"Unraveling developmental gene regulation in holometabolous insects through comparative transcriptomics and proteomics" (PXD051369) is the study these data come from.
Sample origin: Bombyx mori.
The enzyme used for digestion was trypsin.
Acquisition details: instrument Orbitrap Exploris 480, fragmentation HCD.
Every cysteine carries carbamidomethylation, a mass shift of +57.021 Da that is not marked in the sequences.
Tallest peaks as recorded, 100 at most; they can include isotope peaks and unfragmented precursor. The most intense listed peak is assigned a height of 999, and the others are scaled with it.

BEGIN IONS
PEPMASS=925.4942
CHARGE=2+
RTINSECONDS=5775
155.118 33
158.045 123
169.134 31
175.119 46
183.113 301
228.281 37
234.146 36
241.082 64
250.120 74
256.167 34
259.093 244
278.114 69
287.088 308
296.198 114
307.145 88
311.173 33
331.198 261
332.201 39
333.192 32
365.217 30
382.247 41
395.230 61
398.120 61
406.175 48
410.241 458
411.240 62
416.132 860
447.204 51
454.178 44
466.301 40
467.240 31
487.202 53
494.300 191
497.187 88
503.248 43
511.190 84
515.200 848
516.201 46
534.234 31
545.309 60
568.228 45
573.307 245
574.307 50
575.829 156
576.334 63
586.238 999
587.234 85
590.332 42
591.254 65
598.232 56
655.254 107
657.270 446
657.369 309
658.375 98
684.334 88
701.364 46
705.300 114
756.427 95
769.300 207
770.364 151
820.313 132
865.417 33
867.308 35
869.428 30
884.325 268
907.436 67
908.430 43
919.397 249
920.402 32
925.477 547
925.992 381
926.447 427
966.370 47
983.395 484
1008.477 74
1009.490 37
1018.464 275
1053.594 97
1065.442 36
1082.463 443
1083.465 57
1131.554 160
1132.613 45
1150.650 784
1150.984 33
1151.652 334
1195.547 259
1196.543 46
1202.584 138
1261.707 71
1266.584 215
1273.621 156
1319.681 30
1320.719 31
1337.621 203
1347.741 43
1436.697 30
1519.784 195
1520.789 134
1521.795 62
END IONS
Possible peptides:
1. YFRPTEVDLLLGDPSK [0.90]
Error: +6.3 ppm
Intensity explained: 6%
Cleavages seen: 5 of 15
Protein: GDP-mannose 4,6-dehydratase (101735837, A0A8R1WNJ8)
Location: 312-327
Taxon: Bombyx mori
Order taken from the database: Y1-R3, P4-D8, G12-D13, S15-K16
Peaks accounted for: 234.146: y2; 331.198: y3; 503.248: y5; 467.240: b3; 1008.477: b8; 1347.741: b11; 1519.784: b13; 332.201: y3 iso1; 1520.789: b13 iso1; 1521.795: b13 iso2